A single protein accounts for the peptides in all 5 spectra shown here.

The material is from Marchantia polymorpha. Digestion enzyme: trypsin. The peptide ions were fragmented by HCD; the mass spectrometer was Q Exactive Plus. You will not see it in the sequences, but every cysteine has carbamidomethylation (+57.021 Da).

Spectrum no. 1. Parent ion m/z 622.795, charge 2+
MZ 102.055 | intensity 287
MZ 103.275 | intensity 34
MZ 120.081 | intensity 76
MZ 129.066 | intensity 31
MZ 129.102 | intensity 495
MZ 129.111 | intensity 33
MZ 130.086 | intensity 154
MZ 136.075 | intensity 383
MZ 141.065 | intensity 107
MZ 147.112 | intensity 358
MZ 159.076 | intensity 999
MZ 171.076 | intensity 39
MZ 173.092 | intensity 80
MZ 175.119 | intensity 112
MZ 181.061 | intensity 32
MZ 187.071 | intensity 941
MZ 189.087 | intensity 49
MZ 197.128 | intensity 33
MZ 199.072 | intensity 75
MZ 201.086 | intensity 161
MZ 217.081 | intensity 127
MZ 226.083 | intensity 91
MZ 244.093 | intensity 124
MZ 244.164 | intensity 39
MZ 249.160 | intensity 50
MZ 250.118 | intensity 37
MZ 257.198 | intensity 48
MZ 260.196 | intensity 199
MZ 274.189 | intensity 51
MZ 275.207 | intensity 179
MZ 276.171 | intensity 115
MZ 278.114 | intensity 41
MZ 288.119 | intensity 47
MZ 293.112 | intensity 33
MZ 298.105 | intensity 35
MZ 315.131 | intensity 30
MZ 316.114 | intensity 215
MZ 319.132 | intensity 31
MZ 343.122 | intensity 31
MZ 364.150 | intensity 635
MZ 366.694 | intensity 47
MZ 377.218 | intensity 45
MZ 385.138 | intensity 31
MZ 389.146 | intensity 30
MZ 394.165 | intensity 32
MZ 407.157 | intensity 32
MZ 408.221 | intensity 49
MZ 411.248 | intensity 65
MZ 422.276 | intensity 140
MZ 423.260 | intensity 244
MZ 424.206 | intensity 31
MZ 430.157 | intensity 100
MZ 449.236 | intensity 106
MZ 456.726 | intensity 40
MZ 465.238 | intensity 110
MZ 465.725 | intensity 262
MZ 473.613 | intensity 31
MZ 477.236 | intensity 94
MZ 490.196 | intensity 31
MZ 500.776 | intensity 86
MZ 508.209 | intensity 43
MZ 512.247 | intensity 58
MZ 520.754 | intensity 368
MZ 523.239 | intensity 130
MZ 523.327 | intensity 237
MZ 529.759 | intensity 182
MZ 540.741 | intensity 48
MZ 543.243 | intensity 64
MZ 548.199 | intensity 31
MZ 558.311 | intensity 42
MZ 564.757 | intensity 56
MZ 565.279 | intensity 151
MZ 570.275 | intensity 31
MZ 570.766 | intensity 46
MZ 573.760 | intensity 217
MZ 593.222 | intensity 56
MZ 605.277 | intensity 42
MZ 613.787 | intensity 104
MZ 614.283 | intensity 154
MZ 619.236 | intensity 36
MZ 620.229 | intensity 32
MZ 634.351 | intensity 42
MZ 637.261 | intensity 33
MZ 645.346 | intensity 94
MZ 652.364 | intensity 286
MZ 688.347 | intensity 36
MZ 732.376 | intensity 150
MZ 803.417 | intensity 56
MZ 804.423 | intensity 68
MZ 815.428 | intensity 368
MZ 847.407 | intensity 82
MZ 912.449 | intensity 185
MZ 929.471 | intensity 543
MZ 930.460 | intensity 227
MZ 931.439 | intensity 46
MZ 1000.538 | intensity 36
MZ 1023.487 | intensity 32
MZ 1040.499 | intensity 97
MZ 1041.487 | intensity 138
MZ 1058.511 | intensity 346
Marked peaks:
mz,ion
147.112,y1 +K
275.207,y2 +K
422.276,y3 +F
523.327,y4 +T
652.364,y5 +E
815.428,y6 +Y
408.221,y6²⁺
929.471,y7 +N
465.238,y7²⁺
1058.511,y8 +E
529.759,y8²⁺
565.279,y9²⁺ +A
187.071,b2 +DA
316.114,b3 +E
430.157,b4 +N
593.222,b5 +Y
129.102,y1-H2O
130.086,y1-NH3
257.198,y2-H2O
634.351,y5-H2O
912.449,y7-NH3
456.726,y7-NH3²⁺
1040.499,y8-H2O
1041.487,y8-NH3
520.754,y8-H2O²⁺
298.105,b3-H2O
159.076,a2
288.119,a3
613.787,parent-H2O²⁺
614.283,parent-NH3²⁺
173.092,internal AE-CO
201.086,internal AE
226.083,internal EN-H2O
244.093,internal EN
250.118,internal NY-CO
276.171,internal FK
278.114,internal NY
293.112,internal YE
315.131,internal AEN
377.218,internal TFK
389.146,internal ENY-H2O
407.157,internal ENY
102.055,immonium E
120.081,immonium F
136.075,immonium Y
First choice: DAENYETFKK
Confidence in the match: 99%
Other possibilities: none close

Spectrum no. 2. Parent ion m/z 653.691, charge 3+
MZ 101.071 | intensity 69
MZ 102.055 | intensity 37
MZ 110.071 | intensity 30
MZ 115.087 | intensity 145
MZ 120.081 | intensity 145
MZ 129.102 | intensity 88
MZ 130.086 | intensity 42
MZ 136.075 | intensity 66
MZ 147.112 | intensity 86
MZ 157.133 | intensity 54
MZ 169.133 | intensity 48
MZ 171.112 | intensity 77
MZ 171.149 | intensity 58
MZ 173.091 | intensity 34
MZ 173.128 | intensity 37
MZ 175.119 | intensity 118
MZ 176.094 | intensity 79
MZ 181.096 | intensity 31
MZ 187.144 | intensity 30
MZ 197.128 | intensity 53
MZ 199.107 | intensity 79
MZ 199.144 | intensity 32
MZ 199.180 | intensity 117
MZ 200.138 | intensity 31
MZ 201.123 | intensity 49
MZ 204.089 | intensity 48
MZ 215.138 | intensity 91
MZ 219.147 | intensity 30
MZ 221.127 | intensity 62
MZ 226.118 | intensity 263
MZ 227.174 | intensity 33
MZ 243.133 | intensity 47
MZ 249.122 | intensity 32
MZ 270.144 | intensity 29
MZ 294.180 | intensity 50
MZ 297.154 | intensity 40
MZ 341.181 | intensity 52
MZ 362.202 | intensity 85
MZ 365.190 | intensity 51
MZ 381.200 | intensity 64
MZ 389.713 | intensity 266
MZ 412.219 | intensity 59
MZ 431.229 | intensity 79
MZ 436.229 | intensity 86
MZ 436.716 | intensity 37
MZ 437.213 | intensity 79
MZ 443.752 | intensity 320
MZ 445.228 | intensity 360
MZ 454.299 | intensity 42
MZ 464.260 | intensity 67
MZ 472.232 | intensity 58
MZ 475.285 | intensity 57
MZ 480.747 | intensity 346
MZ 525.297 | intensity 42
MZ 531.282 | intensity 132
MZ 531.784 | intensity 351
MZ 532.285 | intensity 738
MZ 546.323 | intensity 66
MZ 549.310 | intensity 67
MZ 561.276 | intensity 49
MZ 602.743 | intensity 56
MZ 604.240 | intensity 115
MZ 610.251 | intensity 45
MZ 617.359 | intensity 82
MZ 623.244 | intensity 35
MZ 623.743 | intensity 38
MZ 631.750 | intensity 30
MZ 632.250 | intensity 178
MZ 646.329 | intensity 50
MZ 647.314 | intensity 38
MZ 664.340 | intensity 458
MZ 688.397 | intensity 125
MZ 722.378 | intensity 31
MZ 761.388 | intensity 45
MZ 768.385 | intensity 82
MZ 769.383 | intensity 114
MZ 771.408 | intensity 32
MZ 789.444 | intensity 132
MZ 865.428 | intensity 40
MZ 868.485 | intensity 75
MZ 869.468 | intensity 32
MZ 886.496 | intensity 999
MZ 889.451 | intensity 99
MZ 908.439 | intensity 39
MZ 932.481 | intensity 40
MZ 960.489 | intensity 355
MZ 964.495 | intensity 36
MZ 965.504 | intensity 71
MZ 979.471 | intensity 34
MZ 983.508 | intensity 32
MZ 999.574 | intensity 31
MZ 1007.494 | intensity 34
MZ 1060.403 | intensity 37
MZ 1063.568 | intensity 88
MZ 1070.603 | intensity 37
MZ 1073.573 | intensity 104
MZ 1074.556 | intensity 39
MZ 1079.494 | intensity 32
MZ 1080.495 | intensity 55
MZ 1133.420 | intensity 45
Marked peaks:
mz,ion
147.112,y1 +K
362.202,y4 +GSA
475.285,y5 +L
546.323,y6 +A
617.359,y7 +A
688.397,y8 +A
789.444,y9 +T
886.496,y10 +P
443.752,y10²⁺
999.574,y11 +I
365.190,b3 +NIH
436.229,b4 +A
549.310,b5 +L
664.340,b6 +D
761.388,b7 +P
381.200,b7²⁺
889.451,b8 +Q
445.228,b8²⁺
960.489,b9 +A
480.747,b9²⁺
1073.573,b10 +I
129.102,y1-H2O
130.086,y1-NH3
201.123,y2-NH3
173.091,y4-NH3²⁺
868.485,y10-H2O
869.468,y10-NH3
532.285,b5-NH3
646.329,b6-H2O
647.314,b6-NH3
436.716,b8-NH3²⁺
472.232,b9-NH3²⁺
200.138,a2
171.112,internal LG
181.096,internal PT-H2O
199.107,internal PT
226.118,internal PQ
270.144,internal PTA
297.154,internal PQA
341.181,internal PTAA
412.219,internal PTAAA
437.213,internal HALD
101.071,immonium Q
110.071,immonium H
First choice: NIHALDPQAIPTAAALGSAK
Confidence in the match: 99%
Other possibilities: none close

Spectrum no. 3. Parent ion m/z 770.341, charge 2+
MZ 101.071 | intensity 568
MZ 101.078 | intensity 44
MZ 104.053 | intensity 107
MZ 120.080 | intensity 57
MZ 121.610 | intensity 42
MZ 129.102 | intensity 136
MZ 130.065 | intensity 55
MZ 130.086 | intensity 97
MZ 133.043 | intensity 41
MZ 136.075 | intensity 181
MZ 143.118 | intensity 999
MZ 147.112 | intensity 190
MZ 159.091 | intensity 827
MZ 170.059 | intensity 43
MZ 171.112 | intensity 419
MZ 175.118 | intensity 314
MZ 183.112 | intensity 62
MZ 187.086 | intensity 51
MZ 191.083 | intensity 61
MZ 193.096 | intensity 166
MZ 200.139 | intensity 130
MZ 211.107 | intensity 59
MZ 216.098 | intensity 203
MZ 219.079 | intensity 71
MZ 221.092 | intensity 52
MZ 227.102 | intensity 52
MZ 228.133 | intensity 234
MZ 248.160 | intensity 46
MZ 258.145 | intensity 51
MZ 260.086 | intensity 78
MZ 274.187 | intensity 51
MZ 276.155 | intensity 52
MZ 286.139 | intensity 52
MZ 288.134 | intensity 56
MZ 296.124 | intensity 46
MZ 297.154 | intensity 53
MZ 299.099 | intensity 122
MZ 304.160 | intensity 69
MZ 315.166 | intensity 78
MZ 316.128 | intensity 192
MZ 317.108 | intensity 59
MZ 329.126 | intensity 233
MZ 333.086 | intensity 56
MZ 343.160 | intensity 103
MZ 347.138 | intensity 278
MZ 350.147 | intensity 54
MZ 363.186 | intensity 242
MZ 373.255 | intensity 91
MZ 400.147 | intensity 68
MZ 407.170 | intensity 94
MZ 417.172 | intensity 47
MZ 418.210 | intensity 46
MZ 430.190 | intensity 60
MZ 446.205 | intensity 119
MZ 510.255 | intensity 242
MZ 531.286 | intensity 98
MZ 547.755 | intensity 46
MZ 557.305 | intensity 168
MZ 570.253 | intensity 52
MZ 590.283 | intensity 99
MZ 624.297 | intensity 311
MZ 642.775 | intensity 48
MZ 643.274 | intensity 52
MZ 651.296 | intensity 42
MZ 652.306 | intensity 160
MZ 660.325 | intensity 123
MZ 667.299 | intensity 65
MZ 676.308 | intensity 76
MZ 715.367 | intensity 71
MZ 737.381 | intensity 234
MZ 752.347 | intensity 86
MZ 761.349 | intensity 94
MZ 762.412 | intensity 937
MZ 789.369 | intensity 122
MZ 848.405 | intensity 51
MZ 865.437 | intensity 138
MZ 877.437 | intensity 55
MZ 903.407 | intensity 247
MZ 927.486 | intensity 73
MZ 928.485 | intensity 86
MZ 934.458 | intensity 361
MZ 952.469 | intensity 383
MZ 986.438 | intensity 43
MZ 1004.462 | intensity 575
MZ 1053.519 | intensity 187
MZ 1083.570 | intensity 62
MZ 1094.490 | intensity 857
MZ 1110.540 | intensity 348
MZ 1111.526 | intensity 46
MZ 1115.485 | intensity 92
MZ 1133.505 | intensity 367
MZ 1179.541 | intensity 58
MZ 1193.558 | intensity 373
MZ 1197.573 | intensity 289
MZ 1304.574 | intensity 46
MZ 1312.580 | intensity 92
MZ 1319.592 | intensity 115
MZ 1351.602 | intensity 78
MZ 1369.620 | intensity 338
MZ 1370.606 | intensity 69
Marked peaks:
mz,ion
175.118,y1 +R
304.160,y2 +E
531.286,y4 +NL
660.325,y5 +E
789.369,y6 +E
903.407,y7 +N
1004.462,y8 +T
1133.505,y9 +E
1319.592,y10 +W
221.092,b2 +GY
407.170,b3 +W
986.438,y8-H2O
1115.485,y9-H2O
651.296,y10-H2O²⁺
193.096,a2
417.172,internal WET
136.075,immonium Y
159.091,immonium W
First choice: GYWETNEENLER
Confidence in the match: 99%
Other possibilities: none close
Further peaks fit a co-eluting peptide: GIGDSGTSQLNFSEK (2+, m/z 770.37): y1 147.112, b2 171.112, b3 228.133, y2 276.155, b4 343.160, y3 363.186, b5 430.190, y4 510.255, y5 624.297, y6 737.381, y7 865.437, y8 952.469, y9 1053.519, y10 1110.540, y11 1197.573, y13 1369.620

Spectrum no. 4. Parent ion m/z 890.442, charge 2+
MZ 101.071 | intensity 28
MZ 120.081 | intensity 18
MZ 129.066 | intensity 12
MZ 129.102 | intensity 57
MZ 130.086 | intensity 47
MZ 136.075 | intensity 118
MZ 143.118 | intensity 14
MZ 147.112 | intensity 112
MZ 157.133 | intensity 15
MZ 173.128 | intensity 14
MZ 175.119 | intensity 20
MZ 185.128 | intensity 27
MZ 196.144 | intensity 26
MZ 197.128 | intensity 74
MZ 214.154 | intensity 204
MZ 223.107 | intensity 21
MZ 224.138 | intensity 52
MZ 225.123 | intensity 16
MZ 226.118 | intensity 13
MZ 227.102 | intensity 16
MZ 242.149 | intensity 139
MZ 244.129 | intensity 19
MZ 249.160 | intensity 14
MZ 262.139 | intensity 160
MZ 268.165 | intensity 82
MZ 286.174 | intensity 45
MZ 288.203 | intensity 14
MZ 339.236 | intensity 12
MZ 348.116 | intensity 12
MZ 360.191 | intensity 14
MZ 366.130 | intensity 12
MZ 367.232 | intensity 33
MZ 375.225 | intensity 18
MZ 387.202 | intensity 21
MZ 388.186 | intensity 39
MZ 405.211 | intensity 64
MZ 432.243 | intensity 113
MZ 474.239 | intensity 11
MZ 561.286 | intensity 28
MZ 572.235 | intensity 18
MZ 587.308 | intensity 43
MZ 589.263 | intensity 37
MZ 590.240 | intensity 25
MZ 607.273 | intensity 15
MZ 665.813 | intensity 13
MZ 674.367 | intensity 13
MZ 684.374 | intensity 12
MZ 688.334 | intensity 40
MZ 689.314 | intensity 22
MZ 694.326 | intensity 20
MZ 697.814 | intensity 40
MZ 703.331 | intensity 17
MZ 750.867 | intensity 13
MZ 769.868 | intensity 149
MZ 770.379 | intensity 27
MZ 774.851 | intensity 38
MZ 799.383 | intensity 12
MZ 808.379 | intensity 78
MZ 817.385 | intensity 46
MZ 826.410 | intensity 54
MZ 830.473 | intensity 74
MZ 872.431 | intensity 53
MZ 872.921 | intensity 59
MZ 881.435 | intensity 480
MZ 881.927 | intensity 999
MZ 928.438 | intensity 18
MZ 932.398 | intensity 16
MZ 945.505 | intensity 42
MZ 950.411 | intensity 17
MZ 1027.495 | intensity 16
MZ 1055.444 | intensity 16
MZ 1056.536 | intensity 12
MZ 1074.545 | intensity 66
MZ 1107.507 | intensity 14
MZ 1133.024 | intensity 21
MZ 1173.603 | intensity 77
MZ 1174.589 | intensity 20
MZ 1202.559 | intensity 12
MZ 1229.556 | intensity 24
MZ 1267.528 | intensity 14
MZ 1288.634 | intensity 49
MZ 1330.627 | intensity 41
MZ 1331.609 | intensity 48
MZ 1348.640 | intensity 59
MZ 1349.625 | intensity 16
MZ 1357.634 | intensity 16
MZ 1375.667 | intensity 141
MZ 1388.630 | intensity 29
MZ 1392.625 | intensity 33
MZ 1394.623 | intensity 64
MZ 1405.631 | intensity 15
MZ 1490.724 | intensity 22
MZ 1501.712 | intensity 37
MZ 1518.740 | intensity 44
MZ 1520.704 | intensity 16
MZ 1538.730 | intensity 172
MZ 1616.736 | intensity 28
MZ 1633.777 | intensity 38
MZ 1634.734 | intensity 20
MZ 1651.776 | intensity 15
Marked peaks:
mz,ion
147.112,y1 +K
262.139,y2 +D
375.225,y3 +I
432.243,y4 +G
561.286,y5 +E
674.367,y6 +I
830.473,y7 +R
945.505,y8 +D
1074.545,y9 +E
1173.603,y10 +V
587.308,y10²⁺
1288.634,y11 +D
1375.667,y12 +S
688.334,y12²⁺
1538.730,y13 +Y
769.868,y13²⁺
826.410,y14²⁺ +L
242.149,b2 +QL
405.211,b3 +Y
607.273,b5 +SD
950.411,b8 +VED
1348.640,b11 +RIE
703.331,b12²⁺ +G
1518.740,b13 +I
1633.777,b14 +D
817.385,b14²⁺
129.102,y1-H2O
130.086,y1-NH3
244.129,y2-H2O
1056.536,y9-H2O
1520.704,y13-H2O
224.138,b2-H2O
225.123,b2-NH3
387.202,b3-H2O
388.186,b3-NH3
474.239,b4-H2O
589.263,b5-H2O
590.240,b5-NH3
689.314,b6-NH3
932.398,b8-H2O
1202.559,b10-NH3
1330.627,b11-H2O
1331.609,b11-NH3
665.813,b11-H2O²⁺
1388.630,b12-NH3
694.326,b12-H2O²⁺
1501.712,b13-NH3
750.867,b13-H2O²⁺
1616.736,b14-NH3
808.379,b14-H2O²⁺
101.071,a1
214.154,a2
881.435,parent-H2O²⁺
881.927,parent-NH3²⁺
348.116,internal YSD-H2O
366.130,internal YSD
136.075,immonium Y
First choice: QLYSDVEDRIEGIDK
Confidence in the match: 99%
Other possibilities: none close

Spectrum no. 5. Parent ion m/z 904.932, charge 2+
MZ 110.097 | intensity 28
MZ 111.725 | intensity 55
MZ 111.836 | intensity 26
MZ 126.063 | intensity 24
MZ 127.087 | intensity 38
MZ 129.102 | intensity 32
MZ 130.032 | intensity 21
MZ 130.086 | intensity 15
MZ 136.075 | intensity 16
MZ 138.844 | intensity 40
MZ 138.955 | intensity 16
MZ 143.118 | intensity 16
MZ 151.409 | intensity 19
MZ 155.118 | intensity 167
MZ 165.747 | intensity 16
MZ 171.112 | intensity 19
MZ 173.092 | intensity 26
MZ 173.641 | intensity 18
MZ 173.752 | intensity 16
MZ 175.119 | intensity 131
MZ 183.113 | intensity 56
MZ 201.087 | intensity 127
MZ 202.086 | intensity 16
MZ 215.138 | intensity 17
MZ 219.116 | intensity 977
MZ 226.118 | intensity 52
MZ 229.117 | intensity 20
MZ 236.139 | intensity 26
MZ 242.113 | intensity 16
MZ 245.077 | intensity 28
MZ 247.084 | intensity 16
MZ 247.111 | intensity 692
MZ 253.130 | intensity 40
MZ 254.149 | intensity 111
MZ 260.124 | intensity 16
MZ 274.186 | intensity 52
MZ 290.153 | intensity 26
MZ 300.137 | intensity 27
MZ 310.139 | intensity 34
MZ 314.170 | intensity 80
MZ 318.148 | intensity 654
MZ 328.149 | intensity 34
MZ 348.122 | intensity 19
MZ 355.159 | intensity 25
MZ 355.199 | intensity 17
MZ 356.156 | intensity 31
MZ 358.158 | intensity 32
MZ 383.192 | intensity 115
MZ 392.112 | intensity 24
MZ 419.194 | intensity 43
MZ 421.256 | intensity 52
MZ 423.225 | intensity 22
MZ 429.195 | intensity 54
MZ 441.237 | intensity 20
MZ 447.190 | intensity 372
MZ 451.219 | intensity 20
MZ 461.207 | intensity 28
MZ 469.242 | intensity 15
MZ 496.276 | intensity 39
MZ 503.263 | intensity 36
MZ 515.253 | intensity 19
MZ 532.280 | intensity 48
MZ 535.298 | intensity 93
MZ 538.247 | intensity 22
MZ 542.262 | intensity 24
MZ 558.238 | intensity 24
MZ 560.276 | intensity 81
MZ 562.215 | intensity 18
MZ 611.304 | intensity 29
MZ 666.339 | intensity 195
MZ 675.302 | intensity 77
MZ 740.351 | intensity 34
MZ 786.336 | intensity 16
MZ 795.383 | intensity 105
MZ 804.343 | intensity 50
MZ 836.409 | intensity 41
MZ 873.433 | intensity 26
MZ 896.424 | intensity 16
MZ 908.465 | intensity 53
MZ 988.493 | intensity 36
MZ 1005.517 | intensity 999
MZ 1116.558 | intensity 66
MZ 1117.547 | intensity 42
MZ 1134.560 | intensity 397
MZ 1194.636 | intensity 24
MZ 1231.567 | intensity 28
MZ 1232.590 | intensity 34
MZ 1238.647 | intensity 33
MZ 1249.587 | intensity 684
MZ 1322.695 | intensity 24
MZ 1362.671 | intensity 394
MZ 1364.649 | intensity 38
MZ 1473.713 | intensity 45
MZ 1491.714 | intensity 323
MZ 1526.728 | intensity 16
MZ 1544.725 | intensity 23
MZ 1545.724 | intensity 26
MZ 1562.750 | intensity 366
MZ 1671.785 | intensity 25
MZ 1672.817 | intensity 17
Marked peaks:
mz,ion
175.119,y1 +R
274.186,y2 +V
421.256,y3 +F
535.298,y4 +N
666.339,y5 +M
795.383,y6 +E
908.465,y7 +L
1005.517,y8 +P
503.263,y8²⁺
1134.560,y9 +E
1249.587,y10 +D
1362.671,y11 +L
1491.714,y12 +E
1562.750,y13 +A
247.111,b2 +M(ox)V
318.148,b3 +A
447.190,b4 +E
560.276,b5 +L
675.302,b6 +D
804.343,b7 +E
988.493,y8-NH3
1116.558,y9-H2O
1231.567,y10-H2O
1473.713,y12-H2O
1545.724,y13-NH3
183.113,b2-CH4SO
254.149,b3-CH4SO
300.137,b3-H2O
383.192,b4-CH4SO
496.276,b5-CH4SO
542.262,b5-H2O
611.304,b6-CH4SO
786.336,b7-H2O
219.116,a2
290.153,a3
419.194,a4
532.280,a5
896.424,parent-NH3²⁺
143.118,internal VA-CO
171.112,internal VA
173.092,internal AE-CO
201.087,internal AE
229.117,internal LD
245.077,internal DE
314.170,internal AEL
358.158,internal ELD
429.195,internal AELD
First choice: M(ox)VAELDEPLEMNFVR
Confidence in the match: 99%
Other possibilities: none close

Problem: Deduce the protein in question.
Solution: magnesium chelatase (AXG93_2210s1010, A0A176VWT1).